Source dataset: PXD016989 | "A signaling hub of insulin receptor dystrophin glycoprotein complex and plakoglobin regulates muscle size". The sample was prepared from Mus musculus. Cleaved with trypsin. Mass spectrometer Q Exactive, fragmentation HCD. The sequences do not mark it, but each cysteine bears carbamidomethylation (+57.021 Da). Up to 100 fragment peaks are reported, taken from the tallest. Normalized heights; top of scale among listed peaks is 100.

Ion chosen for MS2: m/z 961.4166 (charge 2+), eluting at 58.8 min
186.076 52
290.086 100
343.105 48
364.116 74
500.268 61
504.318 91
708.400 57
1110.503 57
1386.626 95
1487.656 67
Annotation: 1386.626 [y11+] | 504.318 [y4+] | 364.116 [b3+] | 1487.656 [y12+] | 1110.503 [y9+]
Leading candidate: DTM[+15.9949]ATFECETSEPFIK, high
Theoretical neutral mass: 1920.8121 Da
Mass error: +3.4 ppm
Taxon: Mus musculus
Observed mass: 1920.819 Da